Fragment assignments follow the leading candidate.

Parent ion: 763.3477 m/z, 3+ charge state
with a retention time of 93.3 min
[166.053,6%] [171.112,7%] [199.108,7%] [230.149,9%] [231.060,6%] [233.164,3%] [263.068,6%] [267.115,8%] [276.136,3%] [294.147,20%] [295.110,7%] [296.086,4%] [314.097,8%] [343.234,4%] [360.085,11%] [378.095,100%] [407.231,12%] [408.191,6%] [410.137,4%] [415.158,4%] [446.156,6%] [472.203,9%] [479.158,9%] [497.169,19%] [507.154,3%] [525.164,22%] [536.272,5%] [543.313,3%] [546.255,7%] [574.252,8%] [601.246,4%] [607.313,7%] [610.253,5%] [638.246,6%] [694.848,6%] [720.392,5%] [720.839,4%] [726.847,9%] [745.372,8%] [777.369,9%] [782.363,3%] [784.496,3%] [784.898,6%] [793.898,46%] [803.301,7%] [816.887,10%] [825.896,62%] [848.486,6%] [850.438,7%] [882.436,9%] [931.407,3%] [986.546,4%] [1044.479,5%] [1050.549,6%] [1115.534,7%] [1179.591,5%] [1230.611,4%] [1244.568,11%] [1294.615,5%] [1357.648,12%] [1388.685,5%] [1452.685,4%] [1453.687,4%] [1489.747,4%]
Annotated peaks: 294.147 is y2 +M[+15.9949]K, 407.231 is y3 +I, 536.272 is y4 +E, 607.313 is y5 +A, 720.392 is y6 +L, 848.486 is y7 +K, 1050.549 is y9 +SD, 1179.591 is y10 +E, 1294.615 is y11 +D, 1452.685 is y13 +GT, 726.847 is y13++, 777.369 is y14++ +T, 825.896 is y15++ +P, 882.436 is y16++ +L, 231.060 is b2 +DD, 378.095 is b3 +M[+15.9949], 525.164 is b4 +F, 638.246 is b5 +L, 230.149 is y2-CH4SO, 276.136 is y2-H2O, 343.234 is y3-CH4SO, 543.313 is y5-CH4SO, 784.496 is y7-CH4SO, 986.546 is y9-CH4SO, 1230.611 is y11-CH4SO, 1388.685 is y13-CH4SO, 694.848 is y13-CH4SO++, 745.372 is y14-CH4SO++, 793.898 is y15-CH4SO++, 816.887 is y15-H2O++, 850.438 is y16-CH4SO++, 314.097 is b3-CH4SO, 360.085 is b3-H2O, 507.154 is b4-H2O, 574.252 is b5-CH4SO, 497.169 is a4, 610.253 is a5, 171.112 is int(PT-CO), 199.108 is int(PT), 263.068 is int(DM[+15.9949]), 267.115 is int(M[+15.9949]F-CO), 295.110 is int(M[+15.9949]F), 408.191 is int(M[+15.9949]FL), 410.137 is int(DM[+15.9949]F), 472.203 is int(PTGTD), 601.246 is int(PTGTDE), 1453.687 is y13 13C
Match: DDM[+15.9949]FLPTGTDESDKLAEIM[+15.9949]K
Confidence: confident
Next best: none
Modified residues: oxidation on M3 and oxidation on M19; Precursor error: -1.0 ppm; Cleavages seen: 15 of 19; Protein match: Eukaryotic translation initiation factor 5A (CHLRE_02g097400v5, A8I297); Species: Chlamydomonas reinhardtii; Residues whose order the peaks leave open: G8-T9, S12-D13, M19-K20

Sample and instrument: Taxon: Chlamydomonas reinhardtii. Experimental condition: material: soluble secretome of mating gametes; extract: SDS-PAGE gel slice, tryptic digest. The protein sample was treated with trypsin for digestion. Spectra were acquired on Orbitrap Fusion.